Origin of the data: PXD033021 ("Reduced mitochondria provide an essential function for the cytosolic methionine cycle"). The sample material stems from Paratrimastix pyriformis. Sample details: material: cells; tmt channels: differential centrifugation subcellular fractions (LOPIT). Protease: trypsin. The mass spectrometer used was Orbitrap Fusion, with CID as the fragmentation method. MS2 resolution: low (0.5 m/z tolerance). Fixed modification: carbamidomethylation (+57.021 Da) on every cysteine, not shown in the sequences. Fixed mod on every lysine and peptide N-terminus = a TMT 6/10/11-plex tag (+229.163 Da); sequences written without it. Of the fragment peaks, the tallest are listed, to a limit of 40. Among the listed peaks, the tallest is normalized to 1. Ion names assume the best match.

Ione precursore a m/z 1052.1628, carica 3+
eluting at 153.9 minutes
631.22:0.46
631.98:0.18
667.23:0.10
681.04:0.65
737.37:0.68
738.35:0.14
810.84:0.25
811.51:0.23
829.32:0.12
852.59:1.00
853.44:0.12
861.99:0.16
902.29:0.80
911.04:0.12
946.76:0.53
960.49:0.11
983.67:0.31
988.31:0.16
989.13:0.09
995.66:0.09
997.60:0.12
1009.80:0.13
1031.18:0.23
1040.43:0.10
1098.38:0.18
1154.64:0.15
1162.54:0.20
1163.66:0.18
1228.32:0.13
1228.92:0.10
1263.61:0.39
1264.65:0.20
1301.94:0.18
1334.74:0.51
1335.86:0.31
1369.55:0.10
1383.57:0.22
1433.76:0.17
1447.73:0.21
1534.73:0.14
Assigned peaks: y6 829.32; y7 +M 960.49; y9 +DS 1162.54; y10 +T 1263.61; y11 +A 1334.74; y12 +V 1433.76; y13 +T 1534.73; b6 1009.80; b9 2+ +HDV 681.04; b10 2+ +L 737.37; b13 2+ +FTV 911.04; b14 2+ +A 946.76; b17 2+ +TDS 1098.38; b19 2+ +ME 1228.32; b20 2+ +M[+15.9949] 1301.94; b21 2+ +Y 1383.57; b13-H2O 2+ 902.29; b15-H2O 2+ 988.31; b18-H2O 2+ 1154.64; b12-H2O 2+ or a5 852.59; y10 isotope 1264.65; y11 isotope 1335.86
Peptide candidates:
  LFEFNEHDVLFTVATDSMEM[+15.9949]YQSR (0.90)
  LFEFNEHDVLFTVATDSM[+15.9949]EMYQSR (0.05)
The peaks do not settle the modification site.
PTMs: oxidation on M20
Mass error: +1.2 ppm
Protein: Trehalase (PAPYR_6111, A0ABQ8UFV5)
Location: 942-965
Taxon: Paratrimastix pyriformis
Precursor neutral mass: 3153.467 Da
Residues whose order the peaks leave open: L1-E6, H7-V9, D16-S17, Q22-R24